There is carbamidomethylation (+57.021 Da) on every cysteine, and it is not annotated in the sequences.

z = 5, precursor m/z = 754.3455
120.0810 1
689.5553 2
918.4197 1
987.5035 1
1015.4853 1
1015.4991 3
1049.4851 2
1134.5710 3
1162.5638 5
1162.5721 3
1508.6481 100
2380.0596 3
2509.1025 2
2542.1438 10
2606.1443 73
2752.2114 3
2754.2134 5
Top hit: KEKEEEELFPESERPEM[Oxidation]LSEQEHM[Oxidation]SISGSSAR (60%)
Observed mass: 3766.691 Da
Peak identities:
* 120.0810 = Imm-F
* 918.4197 = y24+++
* 987.5035 = a8
* 1015.4991 = b8
* 1134.5710 = a9
* 1162.5638 = b9
* 2380.0596 = y21
* 2509.1025 = y22
* 2542.1438 = y23-CH4SO
* 2606.1443 = y23

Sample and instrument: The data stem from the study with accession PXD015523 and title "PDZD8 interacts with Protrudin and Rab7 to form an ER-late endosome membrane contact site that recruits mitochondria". The sample was taken from Homo sapiens. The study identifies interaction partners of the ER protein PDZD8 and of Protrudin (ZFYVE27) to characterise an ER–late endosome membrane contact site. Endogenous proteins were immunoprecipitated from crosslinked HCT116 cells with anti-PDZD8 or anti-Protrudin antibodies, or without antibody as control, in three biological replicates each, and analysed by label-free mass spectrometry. The digest was prepared with trypsin. Analysis was carried out on Q Exactive Plus. Charge deconvolution was applied to those fragments whose charge was readable.